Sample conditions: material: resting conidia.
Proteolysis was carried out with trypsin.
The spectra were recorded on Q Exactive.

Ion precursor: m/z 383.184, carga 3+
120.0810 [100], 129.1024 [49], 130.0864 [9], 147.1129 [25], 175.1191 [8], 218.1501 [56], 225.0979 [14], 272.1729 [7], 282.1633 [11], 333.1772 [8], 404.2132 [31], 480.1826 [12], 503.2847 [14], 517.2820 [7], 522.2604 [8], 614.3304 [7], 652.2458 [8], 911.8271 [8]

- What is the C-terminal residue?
  K, that is, lysine.

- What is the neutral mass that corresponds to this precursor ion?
  Multiplying (m/z − 1.00728) by 3 gives a neutral mass of 1146.530 Da.

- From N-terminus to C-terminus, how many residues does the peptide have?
  The peptide is 11 residues long.

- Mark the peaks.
  120.0810 → F immonium
129.1024 → y1-18
130.0864 → y1-17
147.1129 → y1
218.1501 → y2
225.0979 → b2
333.1772 → y3
404.2132 → y4
480.1826 → b5-18
503.2847 → y5

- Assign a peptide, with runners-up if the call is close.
  SHDGTFVADAK
ID confidence: 99%

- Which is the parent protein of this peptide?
  Dipeptidyl-peptidase 5 (AFUA_2G09030, P0C959, Aspergillus fumigatus), residues 583 to 593; number of other genes with the same peptide: 1.

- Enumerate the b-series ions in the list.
  b2.

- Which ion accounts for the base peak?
  m/z 120.0810, ion F immonium, the immonium ion of phenylalanine.